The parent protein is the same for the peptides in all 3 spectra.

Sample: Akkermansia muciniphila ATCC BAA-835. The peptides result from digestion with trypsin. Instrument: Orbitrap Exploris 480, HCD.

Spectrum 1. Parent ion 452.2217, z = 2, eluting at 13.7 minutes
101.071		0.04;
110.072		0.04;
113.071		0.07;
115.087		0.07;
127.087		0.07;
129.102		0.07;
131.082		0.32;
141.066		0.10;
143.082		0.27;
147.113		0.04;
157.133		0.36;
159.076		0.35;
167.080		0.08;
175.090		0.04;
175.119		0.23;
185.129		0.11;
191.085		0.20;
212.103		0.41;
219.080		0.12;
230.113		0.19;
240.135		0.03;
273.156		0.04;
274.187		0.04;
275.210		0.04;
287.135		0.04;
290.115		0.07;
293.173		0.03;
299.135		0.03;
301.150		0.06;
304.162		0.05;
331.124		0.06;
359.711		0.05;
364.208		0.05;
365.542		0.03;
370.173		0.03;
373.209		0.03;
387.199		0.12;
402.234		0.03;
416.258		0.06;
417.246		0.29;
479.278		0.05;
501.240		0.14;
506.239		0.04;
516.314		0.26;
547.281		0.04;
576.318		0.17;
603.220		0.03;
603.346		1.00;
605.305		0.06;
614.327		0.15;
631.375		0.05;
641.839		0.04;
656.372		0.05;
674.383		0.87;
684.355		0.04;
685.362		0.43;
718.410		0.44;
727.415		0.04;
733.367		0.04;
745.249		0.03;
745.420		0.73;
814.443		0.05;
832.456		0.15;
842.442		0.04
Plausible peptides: {"SMALNPDR": "99%"}
Ion assignments:
| m/z | ion |
|---|---|
| 175.119 | y1 |
| 387.199 | y3 |
| 501.240 | y4 |
| 614.327 | y5 |
| 685.362 | y6 |
| 219.080 | b2 |
| 290.115 | b3 |
| 370.173 | y3-NH3 |
| 191.085 | a2 |
Looks chimeric with: ASAASVIER/2 at m/z 452.25, with b2 159.076, b3 230.113, b4 301.150, y2 304.162, y3 417.246, y4 516.314, y5 603.346, y6 674.383, y7 745.420, y8 832.456

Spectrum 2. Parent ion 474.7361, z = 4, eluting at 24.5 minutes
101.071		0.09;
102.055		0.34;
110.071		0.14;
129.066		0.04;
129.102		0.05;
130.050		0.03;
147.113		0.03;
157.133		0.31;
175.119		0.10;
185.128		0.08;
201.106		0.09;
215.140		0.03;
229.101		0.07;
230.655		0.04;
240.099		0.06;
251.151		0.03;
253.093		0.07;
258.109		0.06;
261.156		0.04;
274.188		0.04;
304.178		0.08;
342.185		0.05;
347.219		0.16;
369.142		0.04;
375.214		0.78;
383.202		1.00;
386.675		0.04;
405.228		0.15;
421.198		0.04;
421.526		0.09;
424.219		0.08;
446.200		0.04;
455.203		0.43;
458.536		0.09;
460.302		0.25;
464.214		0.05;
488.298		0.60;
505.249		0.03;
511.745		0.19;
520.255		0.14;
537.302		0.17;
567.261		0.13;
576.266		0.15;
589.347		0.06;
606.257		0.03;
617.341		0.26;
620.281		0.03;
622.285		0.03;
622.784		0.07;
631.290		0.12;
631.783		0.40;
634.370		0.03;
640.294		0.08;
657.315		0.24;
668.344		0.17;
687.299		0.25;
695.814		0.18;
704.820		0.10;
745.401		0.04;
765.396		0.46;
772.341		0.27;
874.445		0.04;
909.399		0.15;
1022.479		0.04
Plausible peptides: {"RFAIEQEIHDHDMVR": "99%"}
Ion assignments:
| m/z | ion |
|---|---|
| 175.119 | y1 |
| 274.188 | y2 |
| 405.228 | y3 |
| 520.255 | y4 |
| 657.315 | y5 |
| 772.341 | y6 |
| 386.675 | y6 2+ |
| 909.399 | y7 |
| 455.203 | y7 2+ |
| 1022.479 | y8 |
| 511.745 | y8 2+ |
| 576.266 | y9 2+ |
| 640.294 | y10 2+ |
| 704.820 | y11 2+ |
| 304.178 | b2 |
| 375.214 | b3 |
| 488.298 | b4 |
| 617.341 | b5 |
| 745.401 | b6 |
| 874.445 | b7 |
| 446.200 | y7-H2O 2+ |
| 567.261 | y9-H2O 2+ |
| 631.290 | y10-H2O 2+ |
| 631.783 | y10-NH3 2+ |
| 695.814 | y11-H2O 2+ |
| 347.219 | a3 |
| 460.302 | a4 |
| 589.347 | a5 |
| 240.099 | EQ-H2O internal |
| 251.151 | IH internal |
| 253.093 | HD internal |
| 258.109 | EQ internal |
| 101.071 | imm(Q) |
| 102.055 | imm(E) |
| 110.071 | imm(H) |
Looks chimeric with: AIPMIYNK/2 at m/z 475.26, with y1 147.113, b2 185.128, y2 261.156, y3 424.219, y4 537.302, y5 668.344, y6 765.396

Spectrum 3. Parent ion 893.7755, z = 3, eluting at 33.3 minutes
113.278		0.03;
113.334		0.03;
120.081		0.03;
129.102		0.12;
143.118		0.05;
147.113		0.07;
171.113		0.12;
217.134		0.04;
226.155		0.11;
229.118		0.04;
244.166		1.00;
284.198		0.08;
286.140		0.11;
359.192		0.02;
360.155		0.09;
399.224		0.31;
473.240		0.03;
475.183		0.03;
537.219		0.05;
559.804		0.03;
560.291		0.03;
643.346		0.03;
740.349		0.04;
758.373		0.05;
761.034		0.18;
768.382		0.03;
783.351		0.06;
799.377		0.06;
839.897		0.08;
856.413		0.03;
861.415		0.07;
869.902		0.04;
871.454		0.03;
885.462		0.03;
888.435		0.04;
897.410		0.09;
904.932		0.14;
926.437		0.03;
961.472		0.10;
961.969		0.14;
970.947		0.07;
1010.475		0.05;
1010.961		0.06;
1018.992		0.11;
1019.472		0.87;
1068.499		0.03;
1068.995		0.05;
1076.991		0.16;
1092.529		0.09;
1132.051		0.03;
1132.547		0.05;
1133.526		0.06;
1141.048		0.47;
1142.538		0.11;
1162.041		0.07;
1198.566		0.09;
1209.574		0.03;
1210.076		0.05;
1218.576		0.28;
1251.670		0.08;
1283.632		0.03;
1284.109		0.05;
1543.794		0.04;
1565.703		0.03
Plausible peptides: {"LGLDPFDLSGETHRMHAMQLADPK": "99%"}
Ion assignments:
| m/z | ion |
|---|---|
| 147.113 | y1 |
| 244.166 | y2 |
| 359.192 | y3 |
| 768.382 | y13 2+ |
| 861.415 | y15 2+ |
| 904.932 | y16 2+ |
| 961.472 | y17 2+ |
| 1018.992 | y18 2+ |
| 1092.529 | y19 2+ |
| 1141.048 | y20 2+ |
| 1198.566 | y21 2+ |
| 799.377 | y21 3+ |
| 171.113 | b2 |
| 284.198 | b3 |
| 399.224 | b4 |
| 643.346 | b6 |
| 758.373 | b7 |
| 871.454 | b8 |
| 1068.995 | b19 2+ |
| 1218.576 | b22 2+ |
| 129.102 | y1-H2O |
| 226.155 | y2-H2O |
| 1010.475 | y18-NH3 2+ |
| 1132.051 | y20-H2O 2+ |
| 1209.574 | b22-H2O 2+ |
| 143.118 | a2 |
| 229.118 | LD internal |
| 286.140 | GLD internal |
| 360.155 | DPF internal |
| 473.240 | LDPF internal |
| 475.183 | DPFD internal |
| 120.081 | imm(F) |
| 961.969 | y17 2+ M+1 |
| 1132.547 | y20-H2O 2+ M+1 |
| 1210.076 | b22-H2O 2+ M+1 |

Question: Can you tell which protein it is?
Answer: Non-specific serine/threonine protein kinase (Amuc_1769, B2UMN1).

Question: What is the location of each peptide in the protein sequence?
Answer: SMALNPDR (2-9), RFAIEQEIHDHDMVR (138-152), LGLDPFDLSGETHRMHAMQLADPK (641-664).

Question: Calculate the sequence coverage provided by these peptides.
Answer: Of 1171 residues, they cover 47 (4%).